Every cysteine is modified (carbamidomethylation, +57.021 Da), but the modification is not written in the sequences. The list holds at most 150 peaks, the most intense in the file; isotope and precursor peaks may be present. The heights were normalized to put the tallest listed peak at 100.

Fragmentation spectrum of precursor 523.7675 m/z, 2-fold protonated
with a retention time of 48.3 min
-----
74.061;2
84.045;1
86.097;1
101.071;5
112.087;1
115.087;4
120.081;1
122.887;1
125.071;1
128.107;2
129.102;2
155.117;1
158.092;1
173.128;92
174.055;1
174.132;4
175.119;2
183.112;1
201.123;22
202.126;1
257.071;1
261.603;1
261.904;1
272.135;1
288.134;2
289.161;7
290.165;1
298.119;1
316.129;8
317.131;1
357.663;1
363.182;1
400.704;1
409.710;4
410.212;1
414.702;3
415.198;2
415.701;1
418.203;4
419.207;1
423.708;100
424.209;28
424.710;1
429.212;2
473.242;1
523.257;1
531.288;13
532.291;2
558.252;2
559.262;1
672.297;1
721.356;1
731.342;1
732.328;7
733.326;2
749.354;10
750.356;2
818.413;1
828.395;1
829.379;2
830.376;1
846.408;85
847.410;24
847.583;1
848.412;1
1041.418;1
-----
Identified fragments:
y1: 175.119
y2: 289.161
y3: 418.203
y4: 531.288
y5: 749.354
y6: 846.408
y6^2: 423.708
y7^2: 473.242
b2: 201.123
y1-NH3: 158.092
y2-NH3: 272.135
y5-H2O: 731.342
y5-NH3: 732.328
y6-H2O: 828.395
y6-NH3: 829.379
y6-H2O^2: 414.702
y6-NH3^2: 415.198
b2-H2O: 183.112
a1: 74.061
a2: 173.128
PW[Dioxidation]-CO internal: 288.134
PW[Dioxidation] internal: 316.129
PW[Dioxidation]L internal: 429.212
PW[Dioxidation]LE internal: 558.252
PW[Dioxidation]LEN internal: 672.297
immonium E-H2O: 84.045
immonium L/I: 86.097
immonium R-NH3: 112.087
a2 iso1: 174.132
b2 iso1: 202.126
y2 iso1: 290.165
PW[Dioxidation] internal iso1: 317.131
y6-NH3^2 iso1: 415.701
y3 iso1: 419.207
y6^2 iso1: 424.209
y6^2 iso2: 424.710
y4 iso1: 532.291
y5-NH3 iso1: 733.326
y5 iso1: 750.356
y6-NH3 iso1: 830.376
y6 iso1: 847.410
y6 iso2: 848.412
Top candidate: TVPW[Dioxidation]LENR
Posterior probability: 0.90
Modified residues: dioxidation on W4
Formula: C46H71N13O15
Calculated monoisotopic mass: 1045.5193 Da
Error: +1.1 ppm
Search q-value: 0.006
Source protein: Alpha-actinin-3 (Actn3, O88990)
Location: 306-313
Organism: Mus musculus
Residues whose order the peaks leave open: none

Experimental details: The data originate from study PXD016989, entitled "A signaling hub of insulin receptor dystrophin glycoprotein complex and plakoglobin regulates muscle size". Taxonomy: Mus musculus. Sample details: extract: anion exchange (Resource Q) protein complex fraction, SDS-PAGE lane in-gel digest. Digestion of the proteins employed trypsin. Fragmentation by HCD; spectra measured on Q Exactive.